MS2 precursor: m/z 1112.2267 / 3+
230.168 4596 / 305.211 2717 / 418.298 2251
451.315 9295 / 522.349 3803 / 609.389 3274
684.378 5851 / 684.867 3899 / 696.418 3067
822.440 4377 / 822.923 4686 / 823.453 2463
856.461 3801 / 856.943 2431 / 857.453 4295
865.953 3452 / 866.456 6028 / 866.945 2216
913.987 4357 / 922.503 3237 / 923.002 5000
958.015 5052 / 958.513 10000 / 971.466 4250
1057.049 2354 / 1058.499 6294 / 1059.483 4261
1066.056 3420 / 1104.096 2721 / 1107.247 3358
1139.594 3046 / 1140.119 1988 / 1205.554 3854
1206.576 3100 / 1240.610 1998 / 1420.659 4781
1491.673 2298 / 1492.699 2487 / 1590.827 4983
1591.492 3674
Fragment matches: {"y1": 451.315, "y2": 522.349, "y3": 609.389, "y4": 696.418, "y5": 856.461, "y6": 971.466, "y7": 1058.499, "y8": 1205.554, "y10": 1420.659, "y11": 1491.673, "b1": 418.298, "b7++": 684.378, "b9++": 822.440, "b10++": 865.953, "b11++": 922.503, "b12++": 958.015, "b10-H2O++": 856.943, "b10-NH3++": 857.453, "b11-NH3++": 913.987, "b14-NH3++": 1057.049, "intact tag": 305.211, "b10++ M+1": 866.456, "b11++ M+1": 923.002, "b12++ M+1": 958.513}
Sequence: [TMTpro]-IK[TMTpro]SGEEDFESLASQFSDC[Carbamidomethyl]SSAK[TMTpro] (0.99)
Observed mass: 3333.658 Da

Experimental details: The study covers Homo sapiens and Bos taurus. Conditions of this sample: strain: Expi293; material: cell line tryptic peptides; treatment: Tris quench. The protein sample was treated with trypsin for digestion. Note that the data were acquired on Orbitrap Ascend with HCD fragmentation.